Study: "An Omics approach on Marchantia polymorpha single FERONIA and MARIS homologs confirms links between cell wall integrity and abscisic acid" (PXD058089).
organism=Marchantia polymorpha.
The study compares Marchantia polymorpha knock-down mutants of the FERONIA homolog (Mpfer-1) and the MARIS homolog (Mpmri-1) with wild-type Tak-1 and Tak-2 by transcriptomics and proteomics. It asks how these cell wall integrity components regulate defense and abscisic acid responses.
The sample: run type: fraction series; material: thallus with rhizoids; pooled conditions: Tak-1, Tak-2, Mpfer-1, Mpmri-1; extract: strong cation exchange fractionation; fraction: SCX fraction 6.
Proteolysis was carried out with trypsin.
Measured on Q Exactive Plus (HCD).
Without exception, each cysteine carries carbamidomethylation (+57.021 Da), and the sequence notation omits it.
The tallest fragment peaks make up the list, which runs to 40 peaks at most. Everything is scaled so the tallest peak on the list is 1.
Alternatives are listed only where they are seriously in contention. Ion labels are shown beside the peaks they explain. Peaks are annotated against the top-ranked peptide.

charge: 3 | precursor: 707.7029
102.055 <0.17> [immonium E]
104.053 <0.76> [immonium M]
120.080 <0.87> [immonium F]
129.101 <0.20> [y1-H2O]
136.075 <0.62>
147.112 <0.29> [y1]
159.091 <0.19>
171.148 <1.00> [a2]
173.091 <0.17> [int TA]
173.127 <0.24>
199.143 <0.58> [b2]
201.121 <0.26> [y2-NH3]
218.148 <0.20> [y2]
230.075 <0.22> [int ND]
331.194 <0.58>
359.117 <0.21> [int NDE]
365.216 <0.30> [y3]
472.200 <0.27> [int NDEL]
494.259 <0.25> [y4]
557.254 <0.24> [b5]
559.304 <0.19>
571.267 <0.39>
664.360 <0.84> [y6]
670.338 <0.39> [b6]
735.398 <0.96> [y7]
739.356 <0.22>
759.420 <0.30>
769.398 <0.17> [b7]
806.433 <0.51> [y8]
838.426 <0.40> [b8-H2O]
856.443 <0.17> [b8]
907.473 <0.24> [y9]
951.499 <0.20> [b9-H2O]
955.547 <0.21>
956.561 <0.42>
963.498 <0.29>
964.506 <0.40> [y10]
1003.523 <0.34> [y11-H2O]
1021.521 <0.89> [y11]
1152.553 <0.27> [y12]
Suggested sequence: VVNDELVSLMGGTAAGIEFAK (prob. 99%)
Modified residues: none; Error: +2.1 ppm; Cleavages seen: 16 of 20; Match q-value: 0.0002; Measured neutral mass: 2120.087 Da